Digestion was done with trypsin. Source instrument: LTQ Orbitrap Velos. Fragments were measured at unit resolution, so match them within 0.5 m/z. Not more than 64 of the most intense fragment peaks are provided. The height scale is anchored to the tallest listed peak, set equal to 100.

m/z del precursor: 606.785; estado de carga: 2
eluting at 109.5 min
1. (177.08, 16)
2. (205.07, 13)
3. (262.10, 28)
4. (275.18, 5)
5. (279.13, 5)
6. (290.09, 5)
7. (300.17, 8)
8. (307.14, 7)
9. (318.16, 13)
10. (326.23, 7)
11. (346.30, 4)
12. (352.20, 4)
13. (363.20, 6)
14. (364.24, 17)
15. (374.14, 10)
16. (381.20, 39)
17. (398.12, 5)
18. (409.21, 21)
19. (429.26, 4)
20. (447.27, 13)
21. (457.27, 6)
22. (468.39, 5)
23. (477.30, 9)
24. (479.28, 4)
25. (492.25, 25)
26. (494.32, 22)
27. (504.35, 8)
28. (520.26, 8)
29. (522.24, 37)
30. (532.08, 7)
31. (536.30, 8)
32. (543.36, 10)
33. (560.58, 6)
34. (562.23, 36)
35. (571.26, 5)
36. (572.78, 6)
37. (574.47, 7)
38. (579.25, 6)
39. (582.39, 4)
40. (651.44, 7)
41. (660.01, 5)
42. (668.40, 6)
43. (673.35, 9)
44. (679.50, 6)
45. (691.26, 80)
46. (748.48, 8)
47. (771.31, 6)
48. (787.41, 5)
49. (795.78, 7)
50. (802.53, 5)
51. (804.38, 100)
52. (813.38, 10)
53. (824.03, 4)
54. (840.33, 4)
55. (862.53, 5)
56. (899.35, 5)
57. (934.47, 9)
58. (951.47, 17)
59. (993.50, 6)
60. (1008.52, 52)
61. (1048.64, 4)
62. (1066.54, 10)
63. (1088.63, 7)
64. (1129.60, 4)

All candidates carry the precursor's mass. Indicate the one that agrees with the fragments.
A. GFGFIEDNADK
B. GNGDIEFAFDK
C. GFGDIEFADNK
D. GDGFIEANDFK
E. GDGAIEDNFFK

A.

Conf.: 0.99
Peak labels: 177.08 -> a2, 205.07 -> b2, 262.10 -> y2 or b3, 346.30 -> y6++, 381.20 -> a4, 409.21 -> b4, 429.26 -> y4-H2O, 447.27 -> y4, 494.32 -> a5, 504.35 -> b5-H2O, 522.24 -> b5, 562.23 -> y5, 651.44 -> b6, 673.35 -> y6-H2O, 691.26 -> y6, 748.48 -> b7-H2O, 787.41 -> y7-NH3, 804.38 -> y7, 862.53 -> b8-H2O, 934.47 -> b9-NH3 or y8-NH3, 951.47 -> y8 or b9, 1008.52 -> y9, 1066.54 -> b10